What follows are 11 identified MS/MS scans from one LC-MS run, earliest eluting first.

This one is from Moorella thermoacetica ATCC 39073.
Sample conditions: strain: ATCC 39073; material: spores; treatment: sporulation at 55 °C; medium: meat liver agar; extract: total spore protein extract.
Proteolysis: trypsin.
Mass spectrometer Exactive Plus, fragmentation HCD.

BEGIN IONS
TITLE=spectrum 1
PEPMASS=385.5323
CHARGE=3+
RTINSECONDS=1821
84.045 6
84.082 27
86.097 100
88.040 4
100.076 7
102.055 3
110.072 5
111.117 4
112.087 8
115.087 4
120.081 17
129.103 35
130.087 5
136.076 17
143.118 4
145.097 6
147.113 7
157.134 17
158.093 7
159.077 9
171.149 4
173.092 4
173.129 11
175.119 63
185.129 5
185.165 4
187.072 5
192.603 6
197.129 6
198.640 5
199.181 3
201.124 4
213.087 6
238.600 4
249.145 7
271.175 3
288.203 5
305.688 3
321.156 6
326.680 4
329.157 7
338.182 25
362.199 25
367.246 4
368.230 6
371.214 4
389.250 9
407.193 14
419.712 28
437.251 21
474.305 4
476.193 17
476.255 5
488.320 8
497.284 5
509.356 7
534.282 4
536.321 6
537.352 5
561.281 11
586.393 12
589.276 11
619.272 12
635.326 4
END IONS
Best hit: KDYPDVVYR
Match probability: 99%
Calculated mass: 1153.5768 Da | Cleavages seen: 5 of 8
Identified fragments: 84.082: immonium K-NH3, 88.040: immonium D, 112.087: immonium R-NH3, 136.076: immonium Y, 158.093: y1-NH3, 175.119: y1, 321.156: y2-NH3, 338.182: y2, 407.193: b3, 437.251: y3, 536.321: y4, 619.272: b5

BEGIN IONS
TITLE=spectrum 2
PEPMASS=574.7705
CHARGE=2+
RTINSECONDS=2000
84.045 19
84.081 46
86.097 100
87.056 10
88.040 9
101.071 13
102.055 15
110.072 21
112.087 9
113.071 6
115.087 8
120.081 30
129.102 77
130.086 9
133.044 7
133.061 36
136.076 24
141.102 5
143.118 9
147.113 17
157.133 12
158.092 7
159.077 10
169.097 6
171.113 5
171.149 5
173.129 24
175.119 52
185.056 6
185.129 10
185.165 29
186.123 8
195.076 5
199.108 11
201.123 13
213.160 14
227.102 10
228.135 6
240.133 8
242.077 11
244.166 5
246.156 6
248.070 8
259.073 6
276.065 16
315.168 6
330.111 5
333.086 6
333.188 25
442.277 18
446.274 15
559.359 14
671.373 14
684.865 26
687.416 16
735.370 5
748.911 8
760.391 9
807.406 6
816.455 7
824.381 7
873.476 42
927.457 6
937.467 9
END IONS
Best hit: DC[Carbamidomethyl]GEQLISAR
Match probability: 99%
Calculated mass: 1147.5292 Da | Cleavages seen: 8 of 9
Identified fragments: 84.045: immonium E-H2O, 86.097: immonium L/I, 88.040: a1, 101.071: immonium Q, 102.055: immonium E, 112.087: immonium R-NH3, 133.044: immonium C(cam), 158.092: y1-NH3, 175.119: y1, 246.156: y2, 248.070: a2, 276.065: b2, 333.086: b3, 333.188: y3, 446.274: y4, 559.359: y5, 687.416: y6, 816.455: y7, 873.476: y8

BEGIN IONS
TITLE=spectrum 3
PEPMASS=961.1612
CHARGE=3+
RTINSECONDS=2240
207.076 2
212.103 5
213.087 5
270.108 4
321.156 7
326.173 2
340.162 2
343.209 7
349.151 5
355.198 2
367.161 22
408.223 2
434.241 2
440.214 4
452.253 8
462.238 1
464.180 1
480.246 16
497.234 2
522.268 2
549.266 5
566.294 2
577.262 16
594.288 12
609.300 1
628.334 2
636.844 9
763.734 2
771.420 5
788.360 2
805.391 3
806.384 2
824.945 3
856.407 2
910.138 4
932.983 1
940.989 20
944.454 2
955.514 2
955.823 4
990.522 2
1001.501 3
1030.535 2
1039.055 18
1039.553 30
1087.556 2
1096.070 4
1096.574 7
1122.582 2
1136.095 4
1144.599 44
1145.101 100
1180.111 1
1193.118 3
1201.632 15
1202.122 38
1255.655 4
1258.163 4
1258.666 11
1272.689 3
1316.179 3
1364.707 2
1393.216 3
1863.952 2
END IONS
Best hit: PGPDINPNPVPNQPATPPPQPQREPAR
Match probability: 90%
Calculated mass: 2880.4631 Da | Cleavages seen: 10 of 26
Identified fragments: 212.103: internal-NP, 213.087: internal-PD, 270.108: internal-GPD, 326.173: internal-PDI, 340.162: internal-PNQ, 343.209: y3, 349.151: b4-H2O, 367.161: b4, 408.223: internal-PNPV, 440.214: internal-PDIN, 452.253: a5, 462.238: b5-H2O, 480.246: b5, 566.294: a6, 577.262: b6-NH3, 594.288: b6, 609.300: internal-PNQPAT, 628.334: y11-NH3²⁺, 636.844: y11²⁺, 771.420: y14²⁺, 788.360: b8-NH3, 805.391: b8, 940.989: y17²⁺, 990.522: y18²⁺, 1001.501: b10, 1030.535: y19-NH3²⁺, 1039.055: y19²⁺, 1039.553: y19²⁺ iso1, 1087.556: y20-NH3²⁺, 1096.070: y20²⁺, 1096.574: y20²⁺ iso1, 1136.095: y21-NH3²⁺, 1144.599: y21²⁺, 1145.101: y21²⁺ iso1, 1193.118: y22-NH3²⁺, 1201.632: y22²⁺, 1255.655: y11-NH3, 1258.163: y23²⁺, 1258.666: y23²⁺ iso1, 1272.689: y11, 1863.952: y17-NH3

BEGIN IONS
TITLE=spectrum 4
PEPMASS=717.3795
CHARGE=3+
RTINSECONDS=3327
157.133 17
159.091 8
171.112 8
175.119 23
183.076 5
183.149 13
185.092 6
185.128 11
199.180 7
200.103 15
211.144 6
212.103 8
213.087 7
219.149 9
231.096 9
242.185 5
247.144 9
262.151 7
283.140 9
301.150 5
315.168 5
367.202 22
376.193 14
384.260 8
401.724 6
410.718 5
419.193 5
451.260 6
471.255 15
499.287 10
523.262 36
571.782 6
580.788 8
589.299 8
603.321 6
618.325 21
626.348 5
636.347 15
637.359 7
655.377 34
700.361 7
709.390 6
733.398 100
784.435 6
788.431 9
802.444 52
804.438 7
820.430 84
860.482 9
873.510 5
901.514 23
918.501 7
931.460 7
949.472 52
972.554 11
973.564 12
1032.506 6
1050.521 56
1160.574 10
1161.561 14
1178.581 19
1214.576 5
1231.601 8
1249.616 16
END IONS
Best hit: ALKADGVFVAQTESPIFNSR
Match probability: 99%
Calculated mass: 2149.1168 Da | Cleavages seen: 16 of 19
Identified fragments: 157.133: a2, 171.112: internal-VA, 175.119: y1, 183.149: internal-PI-CO, 185.092: internal-SP, 185.128: b2, 200.103: internal-AQ, 211.144: internal-PI, 213.087: internal-TE-H2O, 219.149: internal-VF-CO, 231.096: internal-TE, 242.185: internal-LK, 247.144: internal-VF, 262.151: y2, 283.140: internal-AQT-H2O, 301.150: internal-AQT, 315.168: internal-KAD, 367.202: y6²⁺, 376.193: y3, 384.260: b4, 401.724: b8²⁺, 410.718: y7²⁺, 419.193: internal-DGVF, 451.260: b9²⁺, 499.287: b5, 523.262: y4, 580.788: y10-H2O²⁺, 636.347: y5, 655.377: b7, 700.361: b14-H2O²⁺, 733.398: y6, 784.435: b8-H2O, 802.444: b8, 820.430: y7, 901.514: b9, 931.460: y8-H2O, 949.472: y8, 972.554: b10, 973.564: b10 iso1, 1032.506: y9-H2O, 1050.521: y9, 1160.574: y10-H2O, 1161.561: y10-NH3, 1178.581: y10, 1231.601: y11-H2O, 1249.616: y11

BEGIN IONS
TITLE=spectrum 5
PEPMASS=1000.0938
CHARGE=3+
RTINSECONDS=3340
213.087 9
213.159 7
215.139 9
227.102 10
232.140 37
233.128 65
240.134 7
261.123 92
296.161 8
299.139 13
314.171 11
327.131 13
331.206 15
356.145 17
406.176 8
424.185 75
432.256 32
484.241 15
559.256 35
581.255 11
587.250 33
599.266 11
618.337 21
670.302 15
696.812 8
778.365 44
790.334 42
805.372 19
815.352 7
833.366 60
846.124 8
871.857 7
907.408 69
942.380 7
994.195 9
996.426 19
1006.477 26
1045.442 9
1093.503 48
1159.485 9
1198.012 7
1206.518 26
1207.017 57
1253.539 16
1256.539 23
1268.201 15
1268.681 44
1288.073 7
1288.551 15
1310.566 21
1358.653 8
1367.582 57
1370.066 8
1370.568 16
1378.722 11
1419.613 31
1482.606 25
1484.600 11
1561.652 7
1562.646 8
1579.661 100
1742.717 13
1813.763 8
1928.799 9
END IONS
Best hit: YPYYPEEKDAYPDGGC[Carbamidomethyl]SVEC[Carbamidomethyl]WTVGR
Match probability: 99%
Calculated mass: 2997.2586 Da | Cleavages seen: 20 of 24
Identified fragments: 213.087: internal-PD, 227.102: internal-PE, 232.140: y2, 233.128: a2, 261.123: b2, 299.139: internal-YY-CO, 327.131: internal-YY, 331.206: y3, 356.145: internal-PEE, 406.176: b3-H2O, 424.185: b3, 432.256: y4, 484.241: internal-PEEK, 559.256: a4, 587.250: b4, 599.266: internal-PEEKD, 618.337: y5, 670.302: internal-PEEKDA, 778.365: y6, 790.334: y14²⁺, 871.857: y15²⁺, 907.408: y7, 942.380: b7, 1006.477: y8, 1093.503: y9, 1198.012: y21-NH3²⁺, 1206.518: y21²⁺, 1207.017: y21²⁺ iso1, 1253.539: y10, 1256.539: b10, 1310.566: y11, 1367.582: y12, 1419.613: b11, 1482.606: y13, 1561.652: y14-H2O, 1562.646: y14-NH3, 1579.661: y14, 1742.717: y15, 1813.763: y16, 1928.799: y17

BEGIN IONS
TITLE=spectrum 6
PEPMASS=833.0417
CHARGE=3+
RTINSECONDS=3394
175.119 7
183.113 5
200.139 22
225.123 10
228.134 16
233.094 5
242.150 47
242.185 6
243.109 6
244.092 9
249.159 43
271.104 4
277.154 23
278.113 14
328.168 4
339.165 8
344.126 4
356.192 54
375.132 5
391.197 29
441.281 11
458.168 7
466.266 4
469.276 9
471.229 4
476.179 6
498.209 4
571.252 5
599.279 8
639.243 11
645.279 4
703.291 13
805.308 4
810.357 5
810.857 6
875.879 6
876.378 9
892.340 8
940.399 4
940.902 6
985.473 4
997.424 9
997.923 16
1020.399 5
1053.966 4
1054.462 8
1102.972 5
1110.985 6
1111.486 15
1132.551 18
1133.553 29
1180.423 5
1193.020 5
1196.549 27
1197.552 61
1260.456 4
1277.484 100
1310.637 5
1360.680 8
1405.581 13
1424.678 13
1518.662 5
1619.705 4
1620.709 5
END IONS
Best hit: IYNLNEMTLKPC[Carbamidomethyl]QSC[Carbamidomethyl]FYC[Carbamidomethyl]R
Match probability: 99%
Calculated mass: 2496.1058 Da | Cleavages seen: 16 of 18
Identified fragments: 175.119: y1, 249.159: a2, 277.154: b2, 375.132: internal-NEM, 391.197: b3, 476.179: internal-NEMT, 498.209: y3, 639.243: y9²⁺, 645.279: y4, 703.291: y10²⁺, 805.308: y5, 810.357: y12²⁺, 810.857: y12²⁺ iso1, 875.879: y13²⁺, 876.378: y13²⁺ iso1, 892.340: y6, 940.399: y14²⁺, 940.902: y14²⁺ iso1, 997.424: y15²⁺, 997.923: y15²⁺ iso1, 1020.399: y7, 1053.966: y16²⁺, 1054.462: y16²⁺ iso1, 1110.985: y17²⁺, 1111.486: y17²⁺ iso1, 1180.423: y8, 1260.456: y9-NH3, 1277.484: y9, 1405.581: y10, 1518.662: y11, 1619.705: y12, 1620.709: y12 iso1
Probably co-isolated: LQNLPDEELM[Oxidation]TFAK (2+, m/z 832.91): 242.150: b2, 356.192: b3, 466.266: y4, 469.276: b4, 1196.549: y10

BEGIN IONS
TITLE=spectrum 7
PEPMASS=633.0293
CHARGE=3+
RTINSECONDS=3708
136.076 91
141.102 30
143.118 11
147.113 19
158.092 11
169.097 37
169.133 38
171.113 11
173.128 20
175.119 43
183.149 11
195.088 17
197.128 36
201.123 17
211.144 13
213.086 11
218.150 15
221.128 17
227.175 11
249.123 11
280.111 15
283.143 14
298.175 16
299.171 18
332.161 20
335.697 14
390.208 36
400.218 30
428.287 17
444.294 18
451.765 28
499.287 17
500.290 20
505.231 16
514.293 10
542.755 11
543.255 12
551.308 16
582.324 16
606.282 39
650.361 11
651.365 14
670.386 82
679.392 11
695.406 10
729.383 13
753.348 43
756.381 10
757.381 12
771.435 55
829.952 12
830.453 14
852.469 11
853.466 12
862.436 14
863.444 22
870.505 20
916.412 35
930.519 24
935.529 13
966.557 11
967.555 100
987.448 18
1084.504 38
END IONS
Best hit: HGFKVTFLPVTPEGLVR
Match probability: 90%
Calculated mass: 1896.0622 Da | Cleavages seen: 7 of 16
Identified fragments: 158.092: y1-NH3, 175.119: y1, 195.088: b2, 298.175: internal-PVT, 335.697: y6²⁺, 400.218: b7-H2O²⁺, 444.294: y4, 514.293: b9²⁺, 551.308: b5-H2O, 670.386: y6, 771.435: y7, 870.505: y8, 930.519: b8, 967.555: y9

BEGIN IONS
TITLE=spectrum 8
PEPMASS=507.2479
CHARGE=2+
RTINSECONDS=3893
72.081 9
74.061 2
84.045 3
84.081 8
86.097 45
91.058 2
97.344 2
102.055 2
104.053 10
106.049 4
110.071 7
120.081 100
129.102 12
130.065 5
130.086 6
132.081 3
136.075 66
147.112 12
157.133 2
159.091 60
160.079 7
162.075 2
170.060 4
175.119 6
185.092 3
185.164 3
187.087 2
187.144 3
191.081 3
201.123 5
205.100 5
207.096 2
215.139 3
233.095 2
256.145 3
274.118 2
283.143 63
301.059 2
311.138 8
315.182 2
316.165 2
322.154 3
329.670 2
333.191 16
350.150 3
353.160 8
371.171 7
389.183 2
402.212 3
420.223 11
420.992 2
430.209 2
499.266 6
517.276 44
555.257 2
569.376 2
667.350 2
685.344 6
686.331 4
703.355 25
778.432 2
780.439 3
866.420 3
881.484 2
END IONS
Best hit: FYWPSWK
Match probability: 99%
Calculated mass: 1012.4807 Da | Cleavages seen: 6 of 6
Identified fragments: 84.081: immonium K-NH3, 120.081: immonium F, 129.102: y1-H2O, 130.086: y1-NH3, 136.075: immonium Y, 147.112: y1, 159.091: immonium W, 185.092: internal-PS, 274.118: internal-SW, 283.143: a2, 311.138: b2, 315.182: y2-H2O, 316.165: y2-NH3, 322.154: internal-YW-CO, 333.191: y2, 350.150: internal-YW, 353.160: internal-WPS-H2O, 371.171: internal-WPS, 402.212: y3-H2O, 420.223: y3, 499.266: y4-H2O, 517.276: y4, 685.344: y5-H2O, 686.331: y5-NH3, 703.355: y5, 866.420: y6

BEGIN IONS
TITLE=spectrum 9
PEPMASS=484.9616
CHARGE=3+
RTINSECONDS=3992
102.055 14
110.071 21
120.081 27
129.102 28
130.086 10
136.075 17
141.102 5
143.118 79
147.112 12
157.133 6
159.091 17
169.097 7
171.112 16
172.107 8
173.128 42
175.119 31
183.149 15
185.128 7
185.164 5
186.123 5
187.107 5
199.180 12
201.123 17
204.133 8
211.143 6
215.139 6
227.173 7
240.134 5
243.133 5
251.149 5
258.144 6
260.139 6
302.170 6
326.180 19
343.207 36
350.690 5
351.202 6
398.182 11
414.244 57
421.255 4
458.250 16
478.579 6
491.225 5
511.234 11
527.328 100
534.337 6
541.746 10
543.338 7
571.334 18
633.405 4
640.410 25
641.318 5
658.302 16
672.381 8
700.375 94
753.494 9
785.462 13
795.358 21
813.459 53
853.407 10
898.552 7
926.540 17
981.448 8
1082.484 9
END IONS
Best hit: RFPGIELILAPAR
Match probability: 99%
Calculated mass: 1451.8613 Da | Cleavages seen: 8 of 12
Identified fragments: 102.055: immonium E, 120.081: immonium F, 141.102: internal-AP-CO, 157.133: internal-LA-CO, 169.097: internal-AP, 172.107: y3²⁺, 175.119: y1, 185.128: internal-LA, 199.180: internal-LI-CO, 215.139: internal-IE-CO, 227.173: internal-LI, 240.134: internal-APA, 243.133: internal-IE, 326.180: y3-NH3, 343.207: y3, 350.690: b6²⁺, 414.244: y4, 458.250: b4, 527.328: y5, 543.338: a5, 571.334: b5, 640.410: y6, 672.381: a6, 700.375: b6, 753.494: y7, 785.462: a7, 813.459: b7, 898.552: a8, 926.540: b8
Probably co-isolated: GLSITWHFC[Carbamidomethyl]FGK (3+, m/z 484.91): 147.112: y1, 171.112: b2, 204.133: y2, 258.144: b3, 351.202: y3, 511.234: y4, 658.302: y5, 795.358: y6, 1082.484: y8

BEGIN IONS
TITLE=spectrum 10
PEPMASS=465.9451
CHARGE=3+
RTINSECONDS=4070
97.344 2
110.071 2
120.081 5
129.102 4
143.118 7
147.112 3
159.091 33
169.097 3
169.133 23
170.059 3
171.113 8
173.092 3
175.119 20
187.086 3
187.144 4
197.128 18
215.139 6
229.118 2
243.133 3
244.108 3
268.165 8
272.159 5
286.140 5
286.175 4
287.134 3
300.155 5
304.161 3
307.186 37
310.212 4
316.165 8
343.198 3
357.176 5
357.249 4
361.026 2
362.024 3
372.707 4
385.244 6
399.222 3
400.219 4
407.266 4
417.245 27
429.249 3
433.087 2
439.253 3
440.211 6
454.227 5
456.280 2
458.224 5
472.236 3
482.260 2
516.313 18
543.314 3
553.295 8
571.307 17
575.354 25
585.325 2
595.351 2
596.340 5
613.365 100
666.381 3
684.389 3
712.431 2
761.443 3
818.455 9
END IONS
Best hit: ITAVADLVPVLER
Match probability: 99%
Calculated mass: 1394.8133 Da | Cleavages seen: 11 of 12
Identified fragments: 143.118: internal-AV-CO, 171.113: internal-AV, 173.092: internal-TA, 175.119: y1, 187.144: a2, 197.128: b2-H2O, 215.139: b2, 229.118: internal-DL, 243.133: internal-LE, 268.165: b3-H2O, 272.159: internal-TAV, 286.140: internal-VAD, 286.175: b3, 287.134: y2-NH3, 300.155: internal-ADL, 304.161: y2, 307.186: y5²⁺, 310.212: internal-LVP, 343.198: internal-TAVA, 357.176: internal-AVAD, 357.249: a4, 385.244: b4, 399.222: internal-VADL, 400.219: y3-NH3, 417.245: y3, 439.253: internal-PVLE, 456.280: b5, 516.313: y4, 543.314: a6, 553.295: b6-H2O, 571.307: b6, 595.351: y5-H2O, 596.340: y5-NH3, 613.365: y5, 666.381: b7-H2O, 684.389: b7, 712.431: y6

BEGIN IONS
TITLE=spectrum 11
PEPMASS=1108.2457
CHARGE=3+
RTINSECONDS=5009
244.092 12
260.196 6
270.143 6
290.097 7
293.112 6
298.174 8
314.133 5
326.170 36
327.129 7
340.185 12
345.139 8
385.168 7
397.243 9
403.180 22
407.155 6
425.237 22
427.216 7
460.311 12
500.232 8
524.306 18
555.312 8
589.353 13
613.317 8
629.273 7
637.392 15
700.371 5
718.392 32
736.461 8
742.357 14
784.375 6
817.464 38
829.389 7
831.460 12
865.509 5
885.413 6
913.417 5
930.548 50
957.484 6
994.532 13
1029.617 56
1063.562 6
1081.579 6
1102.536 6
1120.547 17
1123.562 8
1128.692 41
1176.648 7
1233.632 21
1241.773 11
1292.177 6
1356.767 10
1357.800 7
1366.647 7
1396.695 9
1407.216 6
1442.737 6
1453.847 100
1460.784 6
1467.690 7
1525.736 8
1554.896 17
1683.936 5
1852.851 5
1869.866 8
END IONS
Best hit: ISSDPIESKYIYENETPDIVVLVEESLIK
Match probability: 99%
Calculated mass: 3321.7119 Da | Cleavages seen: 22 of 28
Identified fragments: 244.092: internal-EN, 260.196: y2, 270.143: b3-H2O, 290.097: internal-SSD, 293.112: internal-YE, 314.133: internal-TPD, 326.170: internal-DPI, 327.129: internal-NET-H2O, 340.185: internal-PIE, 345.139: internal-NET, 385.168: b4-H2O, 403.180: b4, 407.155: internal-YEN, 425.237: internal-PDIV, 427.216: internal-PIES, 460.311: y4, 500.232: b5, 524.306: internal-PDIVV, 555.312: internal-PIESK, 589.353: y5, 613.317: b6, 637.392: internal-PDIVVL, 718.392: y6, 742.357: b7, 817.464: y7, 829.389: b8, 930.548: y8, 957.484: b9, 1029.617: y9, 1102.536: b10-H2O, 1120.547: b10, 1128.692: y10, 1233.632: b11, 1241.773: y11, 1396.695: b12, 1453.847: y13, 1525.736: b13, 1554.896: y14, 1683.936: y15, 1852.851: b16-NH3, 1869.866: b16